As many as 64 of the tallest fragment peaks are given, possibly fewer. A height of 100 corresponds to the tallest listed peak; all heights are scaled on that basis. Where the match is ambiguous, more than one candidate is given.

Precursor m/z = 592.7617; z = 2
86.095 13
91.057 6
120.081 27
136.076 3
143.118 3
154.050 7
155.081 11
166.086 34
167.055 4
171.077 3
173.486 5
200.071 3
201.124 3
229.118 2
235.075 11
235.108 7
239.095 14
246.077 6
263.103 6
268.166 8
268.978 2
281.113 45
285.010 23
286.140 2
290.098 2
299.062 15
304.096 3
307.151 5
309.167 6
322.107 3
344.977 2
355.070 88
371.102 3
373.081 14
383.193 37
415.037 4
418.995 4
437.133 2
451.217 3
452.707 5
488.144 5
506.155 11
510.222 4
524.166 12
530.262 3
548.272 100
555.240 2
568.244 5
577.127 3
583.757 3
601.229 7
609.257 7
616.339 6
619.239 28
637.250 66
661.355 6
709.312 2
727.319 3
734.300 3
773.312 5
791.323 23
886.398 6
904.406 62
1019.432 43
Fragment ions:
86.095,immonium L/I
120.081,immonium F
155.081,int PG
166.086,y1
171.077,b2-64
201.124,int DL-28
229.118,int DL
235.075,b2
263.103,y2-18
268.166,int LPG
281.113,y2
286.140,int GLD
290.098,int SSD
304.096,b3-18
322.107,b3
383.193,int DLPG
437.133,int M(ox)SSD
451.217,y4
506.155,b5-18
524.166,b5
530.262,y5-18
548.272,y5
583.757,prec-18^2+
609.257,a6
619.239,b6-18
637.250,b6
661.355,y6
734.300,b7
773.312,b8-18
791.323,b8
886.398,b9-18
904.406,b9
1019.432,b10
First choice: SM(ox)SSDLPGLDF
Confidence: confident
PTMs: oxidation on M2 | Calculated mass: 1183.5067 Da | Explained intensity: 69% | Bond coverage: 8 of 10 | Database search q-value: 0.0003 | Protein match: E3 SUMO-protein ligase PIAS2 (PIAS2, O75928) | Position in protein: 543-553 | Protein's organism: Homo sapiens | Precursor neutral mass: 1183.509 Da | Residues whose order the peaks leave open: S1-M2, S4-D5

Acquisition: Species: Homo sapiens. Recorded for this sample: run type: fraction series; strain: SK-N-MC expressing HLA-A*02:01; material: cells; health: Ewing sarcoma; treatment: untreated; extract: HLA class I peptides (bb7.2 immunoprecipitation); fraction: 1. Enzyme: none (no digestion step). Instrument: Orbitrap Fusion.